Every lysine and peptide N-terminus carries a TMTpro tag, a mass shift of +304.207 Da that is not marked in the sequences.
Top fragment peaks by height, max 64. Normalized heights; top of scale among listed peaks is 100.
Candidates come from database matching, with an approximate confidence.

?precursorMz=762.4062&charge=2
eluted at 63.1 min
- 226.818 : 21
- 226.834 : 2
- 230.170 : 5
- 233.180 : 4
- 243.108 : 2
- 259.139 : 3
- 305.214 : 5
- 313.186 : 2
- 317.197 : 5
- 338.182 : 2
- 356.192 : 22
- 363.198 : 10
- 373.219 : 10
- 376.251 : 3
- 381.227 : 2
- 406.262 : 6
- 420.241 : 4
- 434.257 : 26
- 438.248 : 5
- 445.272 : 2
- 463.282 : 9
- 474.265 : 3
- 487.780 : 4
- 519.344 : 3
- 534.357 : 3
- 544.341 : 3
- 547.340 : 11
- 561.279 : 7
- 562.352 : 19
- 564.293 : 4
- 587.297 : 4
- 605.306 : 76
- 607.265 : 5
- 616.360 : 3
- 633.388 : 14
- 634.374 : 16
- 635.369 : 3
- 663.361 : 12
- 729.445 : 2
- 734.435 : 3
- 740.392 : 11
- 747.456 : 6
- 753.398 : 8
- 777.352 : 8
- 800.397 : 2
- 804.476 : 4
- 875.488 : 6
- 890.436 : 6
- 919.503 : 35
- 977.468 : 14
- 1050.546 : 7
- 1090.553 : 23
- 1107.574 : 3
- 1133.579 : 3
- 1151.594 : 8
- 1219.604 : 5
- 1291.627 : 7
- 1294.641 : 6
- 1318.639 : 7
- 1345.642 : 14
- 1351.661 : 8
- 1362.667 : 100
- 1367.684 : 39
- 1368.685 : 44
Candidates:
* EISIGDMTPTR (confidence 99%)
Modified residues: only the fixed ones | Calculated monoisotopic mass: 1522.7986 Da | Precursor error: -0.5 ppm | Intensity explained: 43% | Bond coverage: 8 of 10 | Species: Bdellovibrio bacteriovorus | Order taken from the database: P9-R11
Annotated peaks:
y3 373.219
y4 474.265
y5 605.306
y7 777.352
y8 890.436
y9 977.468
y10 1090.553
b1 434.257
b2 547.340
b3 634.374
b4 747.456
b5 804.476
b6 919.503
b7 1050.546
b8 1151.594
y2-NH3 259.139
y3-NH3 356.192
y5-H2O 587.297
b3-H2O 616.360
b4-H2O 729.445
b8-H2O 1133.579
a1 406.262
a2 519.344
p-H2O++ 753.398
intact tag 305.214

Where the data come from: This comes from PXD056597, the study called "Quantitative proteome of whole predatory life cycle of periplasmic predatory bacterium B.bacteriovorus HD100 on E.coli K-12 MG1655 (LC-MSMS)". Taxon: Bdellovibrio bacteriovorus HD100. Sample conditions: strain: HD100 and K-12 MG1655; material: cell pellet; genotype: wild type; medium: Ca/HEPES buffer. Digestion protease: trypsin. Spectra were acquired on Orbitrap Fusion Lumos.